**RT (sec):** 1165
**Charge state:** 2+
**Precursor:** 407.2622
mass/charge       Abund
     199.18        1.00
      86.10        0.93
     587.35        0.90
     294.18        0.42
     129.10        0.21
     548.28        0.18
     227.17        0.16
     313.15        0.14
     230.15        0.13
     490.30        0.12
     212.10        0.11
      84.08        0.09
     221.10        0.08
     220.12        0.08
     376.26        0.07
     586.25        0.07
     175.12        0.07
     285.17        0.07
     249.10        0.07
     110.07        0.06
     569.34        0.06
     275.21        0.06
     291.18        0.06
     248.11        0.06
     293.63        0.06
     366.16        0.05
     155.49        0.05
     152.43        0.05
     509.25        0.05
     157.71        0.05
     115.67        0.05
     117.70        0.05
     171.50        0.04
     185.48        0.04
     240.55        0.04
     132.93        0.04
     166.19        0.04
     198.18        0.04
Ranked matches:
  LLPNTKK, probability 90%
Mods: none | Elemental formula: C37H68N10O10 | Monoisotopic mass: 812.5120 Da | Mass error: -2.6 ppm | Backbone bonds with an ion: 4 of 6 | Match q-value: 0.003
Annotation: 199.18 = a2, 86.10 = imm. L/I, 587.35 = y5, 294.18 = y5²⁺, 129.10 = y1-H2O, 227.17 = b2, 313.15 = internal-PNT, 230.15 = internal-TK, 490.30 = y4, 212.10 = internal-PN, 84.08 = imm. K-NH3, 376.26 = y3, 285.17 = y5-H2O²⁺, 569.34 = y5-H2O, 275.21 = y2

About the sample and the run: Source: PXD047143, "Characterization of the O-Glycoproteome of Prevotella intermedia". The sample analysed here came from Prevotella intermedia ATCC 25611 = DSM 20706. Conditions of this sample: strain: ATCC 25611. Enzymatic digestion was performed using trypsin. Source instrument: Orbitrap Fusion Lumos.